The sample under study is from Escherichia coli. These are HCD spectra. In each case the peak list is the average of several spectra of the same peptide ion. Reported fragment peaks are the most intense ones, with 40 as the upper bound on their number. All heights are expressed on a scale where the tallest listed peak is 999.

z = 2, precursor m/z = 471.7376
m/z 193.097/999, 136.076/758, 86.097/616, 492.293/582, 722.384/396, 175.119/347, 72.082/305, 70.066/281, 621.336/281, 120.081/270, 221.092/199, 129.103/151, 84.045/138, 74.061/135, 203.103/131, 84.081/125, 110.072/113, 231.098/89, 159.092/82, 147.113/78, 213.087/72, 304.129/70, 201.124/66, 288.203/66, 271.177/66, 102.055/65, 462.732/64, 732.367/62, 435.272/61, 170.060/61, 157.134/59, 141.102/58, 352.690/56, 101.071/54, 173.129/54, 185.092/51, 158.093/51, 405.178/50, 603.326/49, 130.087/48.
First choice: GYTEGFLR
Match probability: 99%
Alternatives: none found
Mods: none | Molecular formula: C43H63N11O13 | Calculated mass: 941.4607 Da | Explained intensity: 77% | Backbone bonds with an ion: 6 of 7 | Protein match: tRNA hydroxylation protein P (trhP, P76403) | Position in protein: 333-340 | Species: Escherichia coli | Residues the ladder does not order: G1-Y2
Fragment assignments:
- y1, 175.119
- y2, 288.203
- y3, 435.272
- y4, 492.293
- y5, 621.336
- y6, 722.384
- b2, 221.092
- y1-17, 158.093
- y2-17, 271.177
- y5-18, 603.326
- y6-18(2+), 352.690
- b3-18, 304.129
- a2, 193.097
- p-18(2+), 462.732
- internal TE-28, 203.103
- internal TE-18, 213.087
- internal TE, 231.098
- T immonium, 74.061
- E-18 immonium, 84.045
- L/I immonium, 86.097
- E immonium, 102.055
- F immonium, 120.081
- Y immonium, 136.076